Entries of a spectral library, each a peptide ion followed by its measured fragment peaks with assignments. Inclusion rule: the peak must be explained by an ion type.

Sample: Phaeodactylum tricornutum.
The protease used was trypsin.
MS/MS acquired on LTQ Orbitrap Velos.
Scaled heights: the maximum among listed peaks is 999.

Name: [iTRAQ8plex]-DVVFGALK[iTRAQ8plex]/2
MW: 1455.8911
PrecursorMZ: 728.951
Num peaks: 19
276.134 44 int(FGA)
305.210 129 intact tag
392.238 38 a1
420.237 999 b1
451.315 363 y1
491.310 117 a2
519.305 492 b2
564.399 125 y2
590.376 89 a3
618.373 343 b3
692.459 81 y4
737.447 38 a4
765.441 97 b4
822.462 160 b5
839.531 95 y5
865.506 58 a6
893.500 132 b6
938.595 49 y6
1006.578 46 b7
Reliability: very high, 99%

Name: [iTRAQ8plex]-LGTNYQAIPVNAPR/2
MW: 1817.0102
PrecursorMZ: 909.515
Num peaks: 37
112.087 80 imm R-NH3
136.076 81 imm Y
158.092 80 y1-NH3
169.134 110 int(PV-CO)
175.119 214 y1
197.128 90 int(PV)
255.145 550 y2-NH3
272.172 389 y2
292.129 72 int(YQ)
311.171 389 int(PVN)
326.183 110 y3-NH3
343.209 234 y3
382.209 376 int(PVNA)
390.297 180 a1
406.169 76 int(NYQ)
418.294 654 b1
440.224 167 y4-NH3
457.253 147 y4
475.315 243 b2
576.366 70 b3
636.347 311 y6-NH3
653.373 999 y6
690.405 187 b4
766.456 215 y7
825.478 91 a5
837.495 374 y8
853.468 185 b5
965.554 204 y9
981.528 273 b6
1024.576 68 a7
1052.565 342 b7
1128.615 247 y10
1165.644 96 b8
1242.655 195 y11
1343.702 177 y12
1383.704 73 y13-NH3
1400.728 786 y13
Reliability: very high, 99%

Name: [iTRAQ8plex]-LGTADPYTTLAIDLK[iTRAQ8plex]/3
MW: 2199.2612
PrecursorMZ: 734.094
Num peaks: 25
136.076 223 imm Y
185.128 47 int(LA)
215.139 49 int(TL)
233.130 97 int(PY-CO)
261.122 59 int(PY)
305.209 176 intact tag
344.161 199 int(PYT-H2O)
362.170 51 int(PYT)
418.295 156 b1
451.315 626 y1
548.366 84 a3
564.399 349 y2
576.363 45 b3
647.405 90 b4
679.426 499 y3
762.428 999 b5
792.512 383 y4
859.483 145 b6
863.550 366 y5
976.638 86 y6
1022.542 237 b7
1077.677 62 y7
1105.580 157 b8-H2O
1206.623 247 b9-H2O
1224.638 112 b9
Reliability: very high, 99%